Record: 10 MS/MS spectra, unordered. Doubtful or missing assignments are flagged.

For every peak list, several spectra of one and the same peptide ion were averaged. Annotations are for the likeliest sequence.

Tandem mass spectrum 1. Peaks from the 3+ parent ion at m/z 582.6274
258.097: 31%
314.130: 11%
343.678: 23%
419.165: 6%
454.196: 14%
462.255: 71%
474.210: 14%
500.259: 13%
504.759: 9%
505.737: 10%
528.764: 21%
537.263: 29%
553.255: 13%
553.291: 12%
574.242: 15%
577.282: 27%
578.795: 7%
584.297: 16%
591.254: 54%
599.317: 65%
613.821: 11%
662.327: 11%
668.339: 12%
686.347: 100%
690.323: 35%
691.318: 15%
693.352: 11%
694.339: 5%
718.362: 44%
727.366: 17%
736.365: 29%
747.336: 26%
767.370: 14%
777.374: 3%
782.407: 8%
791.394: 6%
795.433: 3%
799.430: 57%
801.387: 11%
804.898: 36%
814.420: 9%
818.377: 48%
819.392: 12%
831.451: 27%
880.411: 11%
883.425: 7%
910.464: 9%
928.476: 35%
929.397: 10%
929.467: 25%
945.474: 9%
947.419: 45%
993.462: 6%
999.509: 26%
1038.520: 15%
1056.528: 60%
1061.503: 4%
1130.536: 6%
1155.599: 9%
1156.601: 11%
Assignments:
462.255  y4
599.317  y5 +H
686.347  y6 +S
343.678  y6²⁺
799.430  y7 +L
928.476  y8 +E
999.509  y9 +A
500.259  y9²⁺
1056.528  y10 +G
528.764  y10²⁺
1155.599  y11 +V
613.821  y12²⁺ +A
736.365  y15²⁺ +SGT
804.898  y16²⁺ +H
419.165  b4
591.254  b6 +TA
690.323  b7 +V
747.336  b8 +G
818.377  b9 +A
947.419  b10 +E
474.210  b10²⁺
668.339  y6-H2O
782.407  y7-NH3
910.464  y8-H2O
1038.520  y10-H2O
727.366  y15-H2O²⁺
929.397  b10-H2O
777.374  b16-H2O²⁺
662.327  a7
691.318  b7 M+1
819.392  b9 M+1
929.467  y8 M+1
1156.601  y11 M+1
Best match: HHSGTAVGAELSHSISR - almost certain, 99%
Backbone bonds with an ion: 12 of 16

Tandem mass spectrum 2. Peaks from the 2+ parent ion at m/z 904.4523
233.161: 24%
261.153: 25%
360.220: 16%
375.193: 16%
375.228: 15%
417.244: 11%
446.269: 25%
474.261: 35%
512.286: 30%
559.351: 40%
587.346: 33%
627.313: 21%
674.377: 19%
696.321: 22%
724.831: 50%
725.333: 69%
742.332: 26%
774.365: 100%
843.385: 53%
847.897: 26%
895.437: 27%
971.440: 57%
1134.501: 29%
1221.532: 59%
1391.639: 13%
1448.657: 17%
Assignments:
375.228  y3 +SLR
512.286  y4 +H
627.313  y5 +D
742.332  y6 +D
843.385  y7 +T
971.440  y8 +Q
1134.501  y9 +Y
1221.532  y10 +S
1391.639  y12 +GI
696.321  y12²⁺
1448.657  y13 +G
724.831  y13²⁺
774.365  y14²⁺ +V
847.897  y15²⁺ +F
261.153  b2 +LF
360.220  b3 +V
417.244  b4 +G
474.261  b5 +G
587.346  b6 +I
674.377  b7 +S
233.161  a2
446.269  a5
559.351  a6
895.437  precursor-H2O²⁺
725.333  y13²⁺ M+1
Best match: LFVGGISYQTDDHSLR - almost certain, 99%
Backbone bonds with an ion: 13 of 15

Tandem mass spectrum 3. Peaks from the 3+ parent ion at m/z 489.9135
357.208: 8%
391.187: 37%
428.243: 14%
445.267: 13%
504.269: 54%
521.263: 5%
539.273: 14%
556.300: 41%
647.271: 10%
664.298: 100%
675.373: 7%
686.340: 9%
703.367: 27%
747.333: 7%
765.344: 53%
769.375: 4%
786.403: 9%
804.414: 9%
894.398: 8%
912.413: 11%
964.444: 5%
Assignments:
391.187  y3 +SER
504.269  y4 +L
664.298  y5 +C(cam)
765.344  y6 +T
912.413  y7 +F
357.208  b3 +KEV
428.243  b4 +A
556.300  b5 +Q
703.367  b6 +F
804.414  b7 +T
964.444  b8 +C(cam)
647.271  y5-NH3
747.333  y6-H2O
894.398  y7-H2O
686.340  b6-NH3
786.403  b7-H2O
675.373  a6
Best match: KEVAQFTC(cam)LSER - almost certain, 99%
Backbone bonds with an ion: 7 of 11

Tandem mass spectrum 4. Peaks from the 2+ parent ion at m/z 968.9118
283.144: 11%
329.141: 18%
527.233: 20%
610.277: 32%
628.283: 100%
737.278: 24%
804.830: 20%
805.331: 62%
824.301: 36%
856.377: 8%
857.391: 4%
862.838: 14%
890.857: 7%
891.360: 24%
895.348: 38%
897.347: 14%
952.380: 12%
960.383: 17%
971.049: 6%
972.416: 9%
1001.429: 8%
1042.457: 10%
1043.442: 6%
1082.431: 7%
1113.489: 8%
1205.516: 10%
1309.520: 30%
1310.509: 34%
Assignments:
737.278  y6
824.301  y7 +S
895.348  y8 +A
1309.520  y11 +PMW
804.830  y14²⁺ +PTT
890.857  y16²⁺ +GD
329.141  b4
527.233  b6 +PT
628.283  b7 +T
856.377  b9 +PM
1042.457  b10 +W
1113.489  b11 +A
610.277  b7-H2O
960.383  precursor-NH3²⁺
857.391  b9 M+1
1310.509  y11 M+1
Best match: GVGDPTTPMWASSEGC(cam)ER - highly likely, 90%
Backbone bonds with an ion: 8 of 17

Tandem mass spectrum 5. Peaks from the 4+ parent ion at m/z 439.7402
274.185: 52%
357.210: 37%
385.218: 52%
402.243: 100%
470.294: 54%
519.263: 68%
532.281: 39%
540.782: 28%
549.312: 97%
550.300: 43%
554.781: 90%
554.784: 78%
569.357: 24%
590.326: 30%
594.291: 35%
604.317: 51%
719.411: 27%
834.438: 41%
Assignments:
274.185  y2 +VR
402.243  y3 +Q
549.312  y4 +F
719.411  y6 +AV
834.438  y7 +D
594.291  y10²⁺ +ESH
357.210  b3 +KDL
470.294  b4 +L
569.357  b5 +V
519.263  b9²⁺
554.784  b10²⁺ +A
604.317  b11²⁺ +V
385.218  y3-NH3
532.281  y4-NH3
Best match: KDLLVESHDAVFQVR - almost certain, 99%
Backbone bonds with an ion: 9 of 14

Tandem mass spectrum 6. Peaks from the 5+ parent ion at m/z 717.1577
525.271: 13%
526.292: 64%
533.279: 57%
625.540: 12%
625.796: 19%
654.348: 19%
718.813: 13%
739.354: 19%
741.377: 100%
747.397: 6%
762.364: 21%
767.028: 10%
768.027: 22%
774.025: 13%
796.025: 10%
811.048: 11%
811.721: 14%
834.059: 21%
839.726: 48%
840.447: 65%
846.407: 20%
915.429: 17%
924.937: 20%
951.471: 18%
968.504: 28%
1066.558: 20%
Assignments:
526.292  y5
654.348  y6 +Q
741.377  y7 +S
840.447  y8 +V
968.504  y9 +Q
533.279  y10²⁺ +P
846.407  b8
768.027  b22³⁺
839.726  b24³⁺ +QS
951.471  y9-NH3
915.429  b17-H2O²⁺
Best match: IPQGQGQHPQQSLSSHHPAQASQSPQVSQPQGPK - about even, 60%

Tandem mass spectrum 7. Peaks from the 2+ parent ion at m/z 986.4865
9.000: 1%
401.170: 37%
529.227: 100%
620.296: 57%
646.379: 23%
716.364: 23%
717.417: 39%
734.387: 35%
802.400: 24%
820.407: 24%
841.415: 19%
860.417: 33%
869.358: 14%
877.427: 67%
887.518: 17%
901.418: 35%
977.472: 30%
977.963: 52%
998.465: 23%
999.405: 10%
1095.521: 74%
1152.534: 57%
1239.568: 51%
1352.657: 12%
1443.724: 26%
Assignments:
901.418  y9
998.465  y10 +P
1095.521  y11 +P
1152.534  y12 +G
1239.568  y13 +S
1352.657  y14 +L
620.296  b6
820.407  b8 +LS
877.427  b9 +G
716.364  b7-NH3
802.400  b8-H2O
860.417  b9-NH3
977.472  precursor-H2O²⁺
977.963  precursor-NH3²⁺
Best match: LAGQYSLSGPPPPTDADSAK - highly likely, 90%
Backbone bonds with an ion: 6 of 19

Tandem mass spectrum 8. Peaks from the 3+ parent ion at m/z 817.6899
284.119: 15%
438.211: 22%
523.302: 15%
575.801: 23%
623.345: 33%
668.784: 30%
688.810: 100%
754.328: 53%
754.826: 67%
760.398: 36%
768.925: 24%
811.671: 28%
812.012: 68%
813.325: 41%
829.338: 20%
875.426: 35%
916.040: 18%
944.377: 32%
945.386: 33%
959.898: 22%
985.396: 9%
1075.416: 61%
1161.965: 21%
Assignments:
623.345  y5
760.398  y6 +H
875.426  y7 +D
438.211  y7²⁺
688.810  y12²⁺
754.328  y13²⁺ +M
1161.965  y21²⁺
829.338  b8
944.377  b9 +D
1075.416  b10 +M
811.671  precursor-H2O³⁺
812.012  precursor-NH3³⁺
284.119  internal PGE
754.826  y13²⁺ M+1
945.386  b9 M+1
Best match: KAEGANEEDMPGESMDHTSFIR - highly likely, 90%
Backbone bonds with an ion: 7 of 21

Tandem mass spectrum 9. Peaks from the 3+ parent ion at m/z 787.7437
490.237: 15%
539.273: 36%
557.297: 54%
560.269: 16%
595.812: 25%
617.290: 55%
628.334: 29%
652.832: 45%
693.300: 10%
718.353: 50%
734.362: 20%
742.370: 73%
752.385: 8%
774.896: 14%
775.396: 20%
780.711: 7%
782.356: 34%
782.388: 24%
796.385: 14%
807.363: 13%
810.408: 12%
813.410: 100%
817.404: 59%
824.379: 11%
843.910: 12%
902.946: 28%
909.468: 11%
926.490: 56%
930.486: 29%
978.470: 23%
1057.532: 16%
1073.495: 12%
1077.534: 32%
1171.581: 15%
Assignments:
557.297  y5
628.334  y6 +A
742.370  y7 +N
813.410  y8 +A
926.490  y9 +L
1057.532  y10 +M
1171.581  y11 +N
782.356  b8
978.470  b10 +PV
1077.534  b11 +V
539.273  b11²⁺
595.812  b12²⁺ +L
652.832  b13²⁺ +N
718.353  b14²⁺ +M
774.896  b15²⁺ +L
810.408  b16²⁺ +A
902.946  b18²⁺ +NA
796.385  y8-NH3
909.468  y9-NH3
693.300  b7-H2O
775.396  b15²⁺ M+1
Best match: GVSHLC(cam)GAPVVLNMLANAPEGVR - highly likely, 90%
Backbone bonds with an ion: 10 of 22

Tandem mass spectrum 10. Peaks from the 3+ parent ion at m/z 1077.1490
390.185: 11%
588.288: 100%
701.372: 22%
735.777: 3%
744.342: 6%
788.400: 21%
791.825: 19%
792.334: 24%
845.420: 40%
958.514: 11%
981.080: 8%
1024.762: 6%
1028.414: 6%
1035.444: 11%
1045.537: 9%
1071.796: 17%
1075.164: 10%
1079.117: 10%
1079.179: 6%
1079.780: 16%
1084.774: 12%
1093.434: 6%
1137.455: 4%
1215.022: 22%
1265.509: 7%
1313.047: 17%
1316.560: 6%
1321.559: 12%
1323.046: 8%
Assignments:
390.185  y3 +ENK
588.288  y5 +PT
701.372  y6 +L
788.400  y7 +S
845.420  y8 +G
958.514  y9 +L
1045.537  y10 +S
744.342  b7
791.825  b14²⁺
1028.414  b18²⁺
1321.559  b24²⁺
1313.047  b24-NH3²⁺
792.334  b14²⁺ M+1
Best match: KQGEATEDDSC(cam)TFISEQEESLGSLPTENK - highly likely, 90%
Backbone bonds with an ion: 10 of 28

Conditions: Derived from Zea mays. Fragmented using CID.